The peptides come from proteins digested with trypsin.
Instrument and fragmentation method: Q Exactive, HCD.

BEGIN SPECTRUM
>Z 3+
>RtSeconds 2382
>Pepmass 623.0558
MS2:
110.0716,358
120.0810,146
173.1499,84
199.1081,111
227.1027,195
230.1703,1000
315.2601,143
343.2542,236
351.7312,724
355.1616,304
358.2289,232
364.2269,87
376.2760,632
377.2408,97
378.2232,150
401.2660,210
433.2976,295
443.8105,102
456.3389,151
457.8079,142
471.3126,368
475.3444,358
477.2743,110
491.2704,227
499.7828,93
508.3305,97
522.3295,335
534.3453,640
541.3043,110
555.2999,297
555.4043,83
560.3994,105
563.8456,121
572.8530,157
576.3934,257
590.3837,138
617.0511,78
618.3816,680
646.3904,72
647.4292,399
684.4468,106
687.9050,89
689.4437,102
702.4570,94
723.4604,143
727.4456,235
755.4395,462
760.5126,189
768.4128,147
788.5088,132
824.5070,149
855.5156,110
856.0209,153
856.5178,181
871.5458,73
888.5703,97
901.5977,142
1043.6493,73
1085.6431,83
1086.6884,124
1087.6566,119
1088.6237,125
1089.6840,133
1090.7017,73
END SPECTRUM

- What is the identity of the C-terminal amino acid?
  K (lysine).

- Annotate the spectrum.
  - 376.28: y1+ +K[TMT6plex]
- 475.34: y2+ +V
- 576.39: y3+ +T
- 723.46: y4+ +F
- 824.51: y5+ +T
- 477.27: y6++ +E
- 702.46: b2+ +[TMT6plex]-K[TMT6plex]D
- 351.73: b2++
- 401.27: b3++ +V
- 457.81: b4++ +L
- 1043.65: b5+ +E
- 522.33: b5++
- 572.85: b6++ +T
- 646.39: b7++ +F
- 684.45: b2-H2O+
- 563.85: b6-H2O++
- 687.91: b8-H2O++
- 617.05: parent-H2O+++
- 120.08: imm(F)
- 230.17: cleaved tag

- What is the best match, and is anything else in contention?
  1. [TMT6plex]-K[TMT6plex]DVLETFTVK[TMT6plex], probability 0.99
Likely co-fragmented peptide: [TMT6plex]-QLFHPEQLITGK[TMT6plex] [z=3] - y2+ 433.30, b2+ 471.31, y3+ 534.35, b3+ 618.38, y4+ 647.43, b4+ 755.44, y5+ 760.51, y6+ 888.57